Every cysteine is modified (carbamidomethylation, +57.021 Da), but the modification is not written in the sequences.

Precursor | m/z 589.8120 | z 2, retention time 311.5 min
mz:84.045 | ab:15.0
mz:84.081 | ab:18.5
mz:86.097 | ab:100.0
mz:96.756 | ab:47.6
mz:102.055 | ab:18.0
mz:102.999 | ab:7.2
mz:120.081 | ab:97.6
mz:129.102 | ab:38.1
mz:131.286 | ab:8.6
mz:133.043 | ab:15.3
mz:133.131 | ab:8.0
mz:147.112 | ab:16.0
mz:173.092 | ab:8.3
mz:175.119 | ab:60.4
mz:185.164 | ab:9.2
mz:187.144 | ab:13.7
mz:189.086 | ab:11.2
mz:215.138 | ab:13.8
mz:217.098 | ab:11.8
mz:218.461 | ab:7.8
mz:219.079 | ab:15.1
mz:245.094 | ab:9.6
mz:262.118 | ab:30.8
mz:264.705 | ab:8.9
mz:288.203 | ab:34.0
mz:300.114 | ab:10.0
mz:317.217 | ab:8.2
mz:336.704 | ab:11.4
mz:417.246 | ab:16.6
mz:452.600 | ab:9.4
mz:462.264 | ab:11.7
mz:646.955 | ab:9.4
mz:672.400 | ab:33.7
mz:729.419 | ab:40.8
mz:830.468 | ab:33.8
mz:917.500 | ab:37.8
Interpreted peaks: 175.119 is y1; 288.203 is y2; 462.264 is y4; 672.400 is y6; 336.704 is y6 2+; 729.419 is y7; 830.468 is y8; 917.500 is y9; 262.118 is b2; 245.094 is b2-NH3; 189.086 is ST internal; 86.097 is imm L/I; 120.081 is imm F
Possible sequences:
* FNSTGPISSIR - 0.99
Modified residues: none
Calculated monoisotopic mass: 1177.6091 Da
Precursor error: +0.3 ppm
Backbone bonds with an ion: 7 of 10
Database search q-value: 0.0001
Protein match: Polyadenylate-binding protein (TRIADDRAFT_27786, B3S125)
Protein positions: 39-49
Neutral mass: 1177.609 Da

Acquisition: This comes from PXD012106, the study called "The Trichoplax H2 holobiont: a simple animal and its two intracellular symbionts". Taxon: Trichoplax sp. H2. Sample details: material: whole animals. For digestion, trypsin was used. MS/MS on Q Exactive, fragmentation by HCD.